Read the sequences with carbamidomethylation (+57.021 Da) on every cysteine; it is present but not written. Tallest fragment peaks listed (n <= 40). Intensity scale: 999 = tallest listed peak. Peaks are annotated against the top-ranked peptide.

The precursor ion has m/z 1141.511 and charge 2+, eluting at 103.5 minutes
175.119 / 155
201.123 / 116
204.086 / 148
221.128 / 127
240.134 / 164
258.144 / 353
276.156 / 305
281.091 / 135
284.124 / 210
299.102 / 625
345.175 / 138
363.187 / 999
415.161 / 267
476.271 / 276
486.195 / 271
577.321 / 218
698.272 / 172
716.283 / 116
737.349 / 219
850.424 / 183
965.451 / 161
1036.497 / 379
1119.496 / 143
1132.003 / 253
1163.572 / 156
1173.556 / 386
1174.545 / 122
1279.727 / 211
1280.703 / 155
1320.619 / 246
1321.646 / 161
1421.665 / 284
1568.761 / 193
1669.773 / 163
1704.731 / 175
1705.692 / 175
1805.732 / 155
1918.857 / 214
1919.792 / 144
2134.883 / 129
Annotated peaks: y2 +EK at 276.156, y3 +S at 363.187, y4 +L at 476.271, y5 +T at 577.321, y6 +C at 737.349, y7 +I at 850.424, y8 +D at 965.451, y9 +A at 1036.497, y10 +H at 1173.556, y11 +F at 1320.619, y12 +T at 1421.665, y13 +F at 1568.761, y14 +T at 1669.773, b2 +E(na)F at 299.102, b14 at 1705.692, b16 +TL at 1919.792, y2-H2O at 258.144, y3-H2O at 345.175, b2-H2O at 281.091, internal LS at 201.123
Peptide matches:
* EFNAETFTFHADICTLSEK and a sodium ion in place of a proton (+21.982 Da), position not fixed by the fragments - fairly high
Protein: Albumin (ALB, P02768)
Location: 525-543

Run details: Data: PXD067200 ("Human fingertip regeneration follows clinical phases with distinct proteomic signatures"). Organism(s): Homo sapiens. Recorded for this sample: material: wound fluid; clinical group: fingertip amputation wound; treatment: silicone finger cap. Enzyme: trypsin. The mass spectrometer was Q Exactive HF.